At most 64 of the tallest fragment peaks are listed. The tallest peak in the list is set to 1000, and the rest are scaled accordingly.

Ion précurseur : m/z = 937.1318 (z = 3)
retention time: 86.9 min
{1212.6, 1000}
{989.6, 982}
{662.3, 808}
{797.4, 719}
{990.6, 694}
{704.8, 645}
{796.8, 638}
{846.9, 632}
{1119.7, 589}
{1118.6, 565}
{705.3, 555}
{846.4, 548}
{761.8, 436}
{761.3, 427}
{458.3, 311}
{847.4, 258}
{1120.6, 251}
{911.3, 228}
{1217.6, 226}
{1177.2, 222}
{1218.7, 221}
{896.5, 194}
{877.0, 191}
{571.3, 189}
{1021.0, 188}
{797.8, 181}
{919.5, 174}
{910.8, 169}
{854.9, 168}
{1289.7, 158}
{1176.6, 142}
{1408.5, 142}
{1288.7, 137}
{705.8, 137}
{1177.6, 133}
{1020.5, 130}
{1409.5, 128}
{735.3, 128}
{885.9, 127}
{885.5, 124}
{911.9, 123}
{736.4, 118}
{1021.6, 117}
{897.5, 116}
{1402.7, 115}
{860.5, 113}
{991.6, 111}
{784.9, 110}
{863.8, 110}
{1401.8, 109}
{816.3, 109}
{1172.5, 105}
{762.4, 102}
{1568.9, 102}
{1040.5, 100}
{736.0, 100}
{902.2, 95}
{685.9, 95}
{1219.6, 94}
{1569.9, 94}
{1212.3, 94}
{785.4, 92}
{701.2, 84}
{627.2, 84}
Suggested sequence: [TMTpro]-EQWDDGC[Carbamidomethyl]NVLAVEPGVVVAYER
Match probability: 0.90
Calculated mass: 2808.3713 Da; Mass error: +0.8 ppm; Matched intensity: 34%; Bonds covered: 6 of 21; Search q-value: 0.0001; Protein: Arginine deiminase (arcA, A0ABY3WJU1); Observed mass: 2808.374 Da
Explained peaks: 701.2 is y13++, 704.8 is b9++, 797.4 is b11++, 846.4 is b12++, 902.2 is b13-H2O++, 911.3 is b13++, 989.6 is y9, 990.6 is y9 isotope, 1118.6 is y10, 1172.5 is b19++, 1217.6 is y11, 1288.7 is y12, 1401.8 is y13, 1402.7 is y13 isotope, 1408.5 is b9, 1409.5 is b9 isotope

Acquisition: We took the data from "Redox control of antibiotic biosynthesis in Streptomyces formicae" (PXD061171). Taxon: Streptomyces formicae. The sample: material: whole-cell biomass; medium: SFM agar; time: 5 days growth. enzyme=trypsin. Acquired on Orbitrap Eclipse with CID. The fragment scans are low resolution (about ±0.5 m/z).